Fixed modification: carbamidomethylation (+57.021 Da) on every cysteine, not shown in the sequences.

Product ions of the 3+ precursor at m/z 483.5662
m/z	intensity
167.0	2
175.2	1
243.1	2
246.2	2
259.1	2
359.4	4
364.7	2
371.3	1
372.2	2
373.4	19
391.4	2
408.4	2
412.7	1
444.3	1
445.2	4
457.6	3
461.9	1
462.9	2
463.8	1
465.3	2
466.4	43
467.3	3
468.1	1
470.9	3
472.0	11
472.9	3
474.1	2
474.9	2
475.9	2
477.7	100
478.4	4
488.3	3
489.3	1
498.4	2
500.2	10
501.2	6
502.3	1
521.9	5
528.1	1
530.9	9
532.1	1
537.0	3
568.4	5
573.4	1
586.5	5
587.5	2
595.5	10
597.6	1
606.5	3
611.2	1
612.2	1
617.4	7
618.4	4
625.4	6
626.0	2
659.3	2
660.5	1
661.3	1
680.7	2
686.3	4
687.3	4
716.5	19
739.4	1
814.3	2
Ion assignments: 246.2 is y2 +AR; 359.4 is y3 +L; 488.3 is y4 +E; 617.4 is y5 +E; 373.4 is y6²⁺ +K; 466.4 is y7²⁺ +W; 530.9 is y8²⁺ +E; 595.5 is y9²⁺ +E; 372.2 is b3-NH3; 500.2 is b4-H2O; 686.3 is b5-H2O; 687.3 is b5-NH3; 477.7 is parent-H2O³⁺; 489.3 is y4 isotope
Best candidate: QMEEWKEELAR
Estimated probability: 99%
Not ruled out: none
Monoisotopic mass: 1447.6766 Da; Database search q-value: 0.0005

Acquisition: Sample from Magallana gigas. Recorded for this sample: material: gill mitochondria; extract: phosphoprotein-enriched mitochondrial proteins. The proteins had been digested by trypsin. Expect fragment mass errors of up to 0.5 m/z.